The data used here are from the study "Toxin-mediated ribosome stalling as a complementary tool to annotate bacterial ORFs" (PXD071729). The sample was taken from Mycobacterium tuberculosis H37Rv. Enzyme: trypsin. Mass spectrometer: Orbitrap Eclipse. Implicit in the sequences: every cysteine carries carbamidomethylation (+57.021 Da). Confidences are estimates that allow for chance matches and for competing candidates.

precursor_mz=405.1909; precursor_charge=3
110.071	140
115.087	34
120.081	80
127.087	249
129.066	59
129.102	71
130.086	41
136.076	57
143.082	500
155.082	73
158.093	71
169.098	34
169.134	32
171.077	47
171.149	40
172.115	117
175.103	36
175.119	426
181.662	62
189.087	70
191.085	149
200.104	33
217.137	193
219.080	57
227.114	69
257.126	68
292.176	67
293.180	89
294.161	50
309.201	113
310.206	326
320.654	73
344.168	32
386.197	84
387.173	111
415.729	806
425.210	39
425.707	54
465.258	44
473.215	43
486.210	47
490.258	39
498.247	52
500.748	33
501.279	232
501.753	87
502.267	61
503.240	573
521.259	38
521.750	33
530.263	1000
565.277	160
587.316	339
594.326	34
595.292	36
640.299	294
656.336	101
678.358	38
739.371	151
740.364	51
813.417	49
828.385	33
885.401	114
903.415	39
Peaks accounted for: 175.119 is y(1), 503.240 is y(4), 640.299 is y(5), 320.654 is y(5)^2, 739.371 is y(6), 498.247 is y(9)^2, 219.080 is b(2), 158.093 is y(1)-NH3, 486.210 is y(4)-NH3, 425.707 is y(7)-NH3^2, 191.085 is a(2), 257.126 is internal-GAQ, 110.071 is Imm-H
Proposed sequence: SMGAQVHPCAR
Assignment confidence: 99%
Mods: only the fixed ones
Calculated mass: 1212.5492 Da
Mass error: +1.4 ppm
Intensity explained: 26%
Backbone bonds with an ion: 5 of 10
Source protein: Probable DNA polymerase III subunit delta (holA, P71730)
Protein positions: 116-126
Organism: Mycobacterium tuberculosis
Order not fixed by the main ion series: S1-M2, G3-Q5, P8-A10